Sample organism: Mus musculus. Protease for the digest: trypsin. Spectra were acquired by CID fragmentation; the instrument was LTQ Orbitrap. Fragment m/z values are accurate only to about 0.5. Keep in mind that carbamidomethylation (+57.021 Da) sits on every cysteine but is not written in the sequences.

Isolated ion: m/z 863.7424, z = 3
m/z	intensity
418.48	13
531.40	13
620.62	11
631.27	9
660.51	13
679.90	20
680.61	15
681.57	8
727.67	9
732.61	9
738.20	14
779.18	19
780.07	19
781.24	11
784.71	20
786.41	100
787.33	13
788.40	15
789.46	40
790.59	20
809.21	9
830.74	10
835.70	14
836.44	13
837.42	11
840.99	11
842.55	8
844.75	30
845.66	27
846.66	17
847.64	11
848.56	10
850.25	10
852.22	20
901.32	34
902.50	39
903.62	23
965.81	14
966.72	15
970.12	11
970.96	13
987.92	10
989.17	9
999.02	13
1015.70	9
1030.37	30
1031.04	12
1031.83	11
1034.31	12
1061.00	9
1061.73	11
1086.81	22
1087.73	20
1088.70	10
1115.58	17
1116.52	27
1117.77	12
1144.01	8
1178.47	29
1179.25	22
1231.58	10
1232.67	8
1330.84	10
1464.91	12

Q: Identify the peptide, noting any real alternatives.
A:
1. AYPHFCAFGHAVDTLLEELGGER [99%]

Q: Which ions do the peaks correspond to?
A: {"531.40": "y5", "660.51": "y6", "679.90": "b12^2", "789.46": "y7", "790.59": "y7 M+1", "844.75": "b15^2", "901.32": "b16^2", "902.50": "y8", "903.62": "y8 M+1", "965.81": "b17^2", "987.92": "y18^2", "1015.70": "y9", "1030.37": "b18^2", "1061.00": "y19^2", "1086.81": "b19^2", "1116.52": "y10", "1144.01": "b21^2", "1178.47": "y21^2", "1231.58": "y11", "1232.67": "y11 M+1", "1330.84": "y12"}